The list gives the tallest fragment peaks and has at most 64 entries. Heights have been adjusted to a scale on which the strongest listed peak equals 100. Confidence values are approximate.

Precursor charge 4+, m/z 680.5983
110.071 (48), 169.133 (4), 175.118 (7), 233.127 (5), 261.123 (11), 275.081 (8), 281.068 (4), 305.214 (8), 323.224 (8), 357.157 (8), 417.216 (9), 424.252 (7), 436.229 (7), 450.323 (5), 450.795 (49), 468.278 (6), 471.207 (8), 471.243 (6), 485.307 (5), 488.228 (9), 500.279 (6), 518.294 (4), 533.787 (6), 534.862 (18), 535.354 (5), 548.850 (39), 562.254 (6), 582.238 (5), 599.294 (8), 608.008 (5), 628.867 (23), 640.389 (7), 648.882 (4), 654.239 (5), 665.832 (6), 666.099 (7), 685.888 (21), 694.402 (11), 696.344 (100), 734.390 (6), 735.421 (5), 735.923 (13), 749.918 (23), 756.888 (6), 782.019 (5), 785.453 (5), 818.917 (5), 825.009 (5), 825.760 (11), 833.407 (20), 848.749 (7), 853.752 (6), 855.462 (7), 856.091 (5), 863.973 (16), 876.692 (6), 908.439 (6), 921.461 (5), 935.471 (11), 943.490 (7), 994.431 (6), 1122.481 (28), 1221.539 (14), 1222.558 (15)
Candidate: (+304.21)-YK(+304.21)PVC(+57.02)NQVEC(+57.02)HPYFNR
ID confidence: 99%
Close rivals: n/a
Molecular formula: C109[13C]14H185N29[15N]4O32S2 | Theoretical neutral mass: 2718.3656 Da | Error: -0.6 ppm | Bond coverage: 13 of 15 | Observed mass: 2718.364 Da
Interpreted peaks:
110.071 → imm(H)
175.118 → y1
233.127 → int(PY-CO)
261.123 → int(PY)
275.081 → int(C(+57.02)N)
305.214 → whole tag
357.157 → int(PVC(+57.02))
436.229 → y3
450.795 → b2++
468.278 → b1
548.850 → b4++
599.294 → y4
628.867 → b5++
685.888 → b6++
696.344 → y5
749.918 → b7++
833.407 → y6
855.462 → b9-NH3++
863.973 → b9++
935.471 → b10-NH3++
1122.481 → y8
1221.539 → y9

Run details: Taxonomy: Homo sapiens. Sample conditions: run type: fraction series; material: spinal cord tissue; extract: high-pH reversed-phase peptide fraction; fraction: 23. Cleavage enzyme: trypsin. The fragmentation method was HCD, and the measurements were made on Orbitrap Astral.